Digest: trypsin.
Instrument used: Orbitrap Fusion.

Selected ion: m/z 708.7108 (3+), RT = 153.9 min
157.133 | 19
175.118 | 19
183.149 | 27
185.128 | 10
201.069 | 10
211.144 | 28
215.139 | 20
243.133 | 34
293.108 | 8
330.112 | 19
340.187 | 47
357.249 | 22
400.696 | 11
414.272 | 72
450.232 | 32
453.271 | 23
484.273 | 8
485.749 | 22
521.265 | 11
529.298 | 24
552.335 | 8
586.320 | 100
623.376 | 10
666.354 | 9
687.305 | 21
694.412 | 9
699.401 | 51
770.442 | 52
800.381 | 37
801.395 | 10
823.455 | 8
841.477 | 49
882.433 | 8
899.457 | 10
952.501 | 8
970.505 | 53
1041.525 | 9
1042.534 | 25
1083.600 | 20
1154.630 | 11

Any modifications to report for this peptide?
The answer is no.

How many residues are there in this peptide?
21 amino acid residues.

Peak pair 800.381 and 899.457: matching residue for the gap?
For a gap of 99.076, the match is valine (V), with residue mass 99.068.

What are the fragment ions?
157.13: int AI-CO | 183.15: int PL-CO | 185.13: int AI | 201.07: b2-H2O | 211.14: int PL | 215.14: int LE-CO | 243.13: int LE | 330.11: b3-H2O | 340.19: int EPL | 357.25: y3 | 414.27: y4 | 453.27: int PLEI | 529.30: y5 | 552.34: int PLEIV | 586.32: y6 | 623.38: int PLEIVA | 687.31: b6 | 699.40: y7 | 770.44: y8 | 800.38: b7 | 823.46: y9-H2O | 841.48: y9 | 899.46: b8 | 952.50: y10-H2O | 970.51: b9 | 1041.53: b10 | 1083.60: y11 | 1154.63: b11

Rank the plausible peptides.
MSEPLEIVAAIEAALGDGPLK (near certain, 99%)